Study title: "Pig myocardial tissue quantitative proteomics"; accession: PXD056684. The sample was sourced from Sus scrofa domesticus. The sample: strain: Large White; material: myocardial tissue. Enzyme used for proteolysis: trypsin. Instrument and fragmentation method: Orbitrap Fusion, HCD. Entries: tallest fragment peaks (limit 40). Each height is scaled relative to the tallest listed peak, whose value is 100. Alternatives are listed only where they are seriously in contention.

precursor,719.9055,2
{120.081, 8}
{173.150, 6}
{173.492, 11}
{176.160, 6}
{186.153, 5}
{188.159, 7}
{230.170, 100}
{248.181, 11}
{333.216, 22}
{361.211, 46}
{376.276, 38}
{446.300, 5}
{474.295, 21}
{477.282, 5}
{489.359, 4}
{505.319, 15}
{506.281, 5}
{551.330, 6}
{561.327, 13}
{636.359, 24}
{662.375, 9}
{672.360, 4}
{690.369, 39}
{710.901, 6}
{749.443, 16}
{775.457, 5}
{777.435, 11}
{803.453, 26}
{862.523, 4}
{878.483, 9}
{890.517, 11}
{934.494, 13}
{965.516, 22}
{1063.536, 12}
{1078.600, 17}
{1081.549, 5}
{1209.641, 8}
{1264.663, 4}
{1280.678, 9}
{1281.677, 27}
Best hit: (+229.16)-MLSEIMEK(+229.16)
Certainty: very high, 99%
Could also be: none
Modified residues: a TMT 6/10/11-plex tag on the N-terminus and a TMT 6/10/11-plex tag on K8 | Calculated mass: 1437.7977 Da | Explained intensity: 75% | Bonds covered: 7 of 7 | Observed mass: 1437.796 Da | Stretches of unproven order: none
Peak assignments: 376.276 = y1 | 505.319 = y2 | 636.359 = y3 | 749.443 = y4 | 878.483 = y5 | 965.516 = y6 | 1078.600 = y7 | 361.211 = b1 | 474.295 = b2 | 561.327 = b3 | 690.369 = b4 | 803.453 = b5 | 934.494 = b6 | 1063.536 = b7 | 672.360 = b4-H2O | 333.216 = a1 | 446.300 = a2 | 662.375 = a4 | 775.457 = a5 | 710.901 = precursor-H2O++ | 230.170 = cleaved tag